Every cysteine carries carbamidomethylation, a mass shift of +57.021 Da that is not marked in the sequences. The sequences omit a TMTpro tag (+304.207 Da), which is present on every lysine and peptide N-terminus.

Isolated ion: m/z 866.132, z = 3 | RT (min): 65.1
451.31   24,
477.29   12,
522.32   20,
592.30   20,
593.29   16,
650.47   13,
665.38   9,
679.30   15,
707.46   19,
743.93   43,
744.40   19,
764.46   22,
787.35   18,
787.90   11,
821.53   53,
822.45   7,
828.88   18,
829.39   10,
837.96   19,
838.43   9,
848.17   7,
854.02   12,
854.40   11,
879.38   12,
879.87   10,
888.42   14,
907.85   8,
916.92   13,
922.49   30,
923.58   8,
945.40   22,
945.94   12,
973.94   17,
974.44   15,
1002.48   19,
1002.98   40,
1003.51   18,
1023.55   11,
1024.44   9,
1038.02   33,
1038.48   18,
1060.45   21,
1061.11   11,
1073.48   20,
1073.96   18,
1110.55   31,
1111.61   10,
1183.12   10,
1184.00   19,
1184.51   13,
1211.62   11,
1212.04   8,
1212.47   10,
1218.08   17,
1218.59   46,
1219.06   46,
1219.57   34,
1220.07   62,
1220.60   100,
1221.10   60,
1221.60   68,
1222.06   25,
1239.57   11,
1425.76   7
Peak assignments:
451.31 y1+ +K
522.32 y2+ +A
650.47 y4+ +GA
707.46 y5+ +G
764.46 y6+ +G
821.53 y7+ +G
922.49 y8+ +T
1023.55 y9+ +T
1110.55 y10+ +S
1239.57 y11+ +E
1425.76 y12+ +W
1060.45 y15++ +DKF
477.29 b2+ +GD
592.30 b3+ +D
679.30 b6++ +KFW
743.93 b7++ +E
787.90 b8++ +S
837.96 b9++ +T
888.42 b10++ +T
916.92 b11++ +G
945.40 b12++ +G
973.94 b13++ +G
1002.48 b14++ +G
1038.02 b15++ +A
1073.48 b16++ +A
828.88 b9-H2O++
907.85 b11-H2O++
822.45 y7+ 13C
923.58 y8+ 13C
1111.61 y10+ 13C
Top candidate: GDDKFWESTTGGGGAAK
Est. probability: 0.99
Modifications: only the fixed ones
Chemical formula: C96[13C]21H181N23[15N]6O36
Calculated mass: 2595.3751 Da
Intensity explained: 42%
Bond coverage: 14 of 16
From protein: Putative lipoprotein (KY5_5303, A0A291QF37)
Residues: 106-122
Protein's organism: Streptomyces formicae

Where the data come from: The sample derives from Streptomyces formicae. Sample conditions: material: whole-cell biomass; medium: SFM agar; time: 5 days growth. Digestion was done with trypsin. Instrument: Orbitrap Eclipse; fragmentation: CID. Expect fragment mass errors of up to 0.5 m/z.